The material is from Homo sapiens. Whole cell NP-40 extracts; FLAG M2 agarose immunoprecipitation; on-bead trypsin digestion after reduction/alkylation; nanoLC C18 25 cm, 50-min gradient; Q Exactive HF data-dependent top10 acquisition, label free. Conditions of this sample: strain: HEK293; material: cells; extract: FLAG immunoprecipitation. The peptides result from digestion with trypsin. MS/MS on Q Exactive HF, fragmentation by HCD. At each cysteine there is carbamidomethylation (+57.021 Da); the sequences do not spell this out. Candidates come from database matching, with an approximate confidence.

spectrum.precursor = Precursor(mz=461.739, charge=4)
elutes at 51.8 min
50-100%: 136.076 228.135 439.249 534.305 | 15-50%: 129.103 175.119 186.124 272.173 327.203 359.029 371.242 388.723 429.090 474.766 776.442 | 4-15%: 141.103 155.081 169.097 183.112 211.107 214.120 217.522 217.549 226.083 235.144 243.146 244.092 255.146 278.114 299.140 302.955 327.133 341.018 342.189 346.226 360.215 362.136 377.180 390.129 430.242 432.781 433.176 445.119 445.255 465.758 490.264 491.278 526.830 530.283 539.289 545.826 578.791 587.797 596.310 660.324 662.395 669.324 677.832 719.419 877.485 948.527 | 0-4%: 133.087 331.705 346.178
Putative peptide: INVYYNEATGGKYVPR (99%)
Modifications: none
Calculated mass: 1842.9264 Da
Explained intensity: 73%
Protein match: Tubulin beta-4B chain (TUBB4B, P68371)
Protein positions: 47-62
Protein's organism: Homo sapiens
Order not shown by the fragments: I1-N2
Marked peaks:
| m/z | ion |
|---|---|
| 175.119 | y1 |
| 272.173 | y2 |
| 371.242 | y3 |
| 186.124 | y3++ |
| 534.305 | y4 |
| 662.395 | y5 |
| 331.705 | y5++ |
| 719.419 | y6 |
| 360.215 | y6++ |
| 776.442 | y7 |
| 388.723 | y7++ |
| 877.485 | y8 |
| 439.249 | y8++ |
| 948.527 | y9 |
| 474.766 | y9++ |
| 539.289 | y10++ |
| 596.310 | y11++ |
| 228.135 | b2 |
| 327.203 | b3 |
| 490.264 | b4 |
| 255.146 | y2-NH3 |
| 430.242 | y8-H2O++ |
| 465.758 | y9-H2O++ |
| 530.283 | y10-H2O++ |
| 587.797 | y11-NH3++ |
| 669.324 | y12-NH3++ |
| 211.107 | b2-NH3 |
| 214.120 | internal NV |
| 226.083 | internal NE-H2O |
| 243.146 | internal GGK |
| 244.092 | internal NE |
| 278.114 | internal YN |
| 299.140 | internal YY-CO |
| 327.133 | internal YY |
| 377.180 | internal NVY |
| 136.076 | imm. Y |